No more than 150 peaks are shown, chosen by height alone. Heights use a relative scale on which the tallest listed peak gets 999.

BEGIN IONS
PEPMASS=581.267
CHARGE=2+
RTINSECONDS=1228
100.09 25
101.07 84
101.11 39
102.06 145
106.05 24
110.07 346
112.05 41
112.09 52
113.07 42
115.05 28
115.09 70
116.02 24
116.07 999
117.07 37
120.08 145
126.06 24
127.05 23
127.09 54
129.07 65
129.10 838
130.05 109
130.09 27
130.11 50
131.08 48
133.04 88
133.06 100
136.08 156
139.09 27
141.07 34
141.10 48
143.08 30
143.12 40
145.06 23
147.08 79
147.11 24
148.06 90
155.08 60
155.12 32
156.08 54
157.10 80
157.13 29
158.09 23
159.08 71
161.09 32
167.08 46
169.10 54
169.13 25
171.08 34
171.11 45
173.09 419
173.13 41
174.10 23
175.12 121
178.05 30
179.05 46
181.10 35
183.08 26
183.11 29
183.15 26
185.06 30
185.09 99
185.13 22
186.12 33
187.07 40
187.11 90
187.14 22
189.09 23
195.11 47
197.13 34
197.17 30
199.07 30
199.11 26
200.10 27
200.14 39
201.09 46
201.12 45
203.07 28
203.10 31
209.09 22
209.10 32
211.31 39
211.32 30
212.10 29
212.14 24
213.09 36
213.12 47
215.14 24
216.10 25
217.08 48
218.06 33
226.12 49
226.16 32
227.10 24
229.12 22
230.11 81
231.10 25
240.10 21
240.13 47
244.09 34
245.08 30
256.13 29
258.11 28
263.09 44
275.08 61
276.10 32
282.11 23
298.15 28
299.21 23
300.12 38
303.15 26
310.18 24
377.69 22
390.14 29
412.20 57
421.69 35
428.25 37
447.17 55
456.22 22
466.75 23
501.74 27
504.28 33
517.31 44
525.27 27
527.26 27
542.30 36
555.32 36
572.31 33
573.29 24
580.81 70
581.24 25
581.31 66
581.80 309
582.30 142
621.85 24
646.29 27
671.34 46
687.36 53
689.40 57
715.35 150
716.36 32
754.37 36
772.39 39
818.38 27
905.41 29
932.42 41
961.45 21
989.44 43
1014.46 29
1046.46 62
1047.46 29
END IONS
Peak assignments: y1+ +P at 116.07 | y2+ +G at 173.09 | y3+ +G at 230.11 | y4+ +C(+57.02) at 390.14 | b2+ +KG at 186.12 | b3+ +I at 299.21 | b4+ +E at 428.25 | b5+ +N at 542.30 | b6+ +E at 671.34 | b7+ +T at 772.39 | b8+ +C(+57.02) at 932.42 | b9+ +G at 989.44 | b10+ +G at 1046.46 | y2-H2O+ at 155.08 | y3-H2O+ at 212.10 | b2-NH3+ at 169.10 | b5-NH3+ at 525.27 | b7-H2O+ at 754.37 | b7-H2O++ at 377.69 | a1+ at 101.11 | internal C(+57.02)GG at 275.08 | immonium E at 102.06 | immonium C(cam) at 133.04 | y1+ M+1 at 117.07 | y2+ M+1 at 174.10 | b10+ M+1 at 1047.46
Leading candidate: KGIENETC(+57.02)GGP (0.85); or KGLENETC(+57.02)GGP (0.10)
PTMs: carbamidomethylation on C8
Monoisotopic mass: 1160.5132 Da
Cleavages seen: 9 of 10
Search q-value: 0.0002
Residues whose order the peaks leave open: K1-G2

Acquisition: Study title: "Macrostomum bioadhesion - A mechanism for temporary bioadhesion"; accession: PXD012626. The sample was sourced from Macrostomum lignano. Sample details: strain: DV1; material: tail tissue; extract: deglycosylated. Proteins were digested with Lys-N. Fragment spectra were generated by HCD and measured on Q Exactive.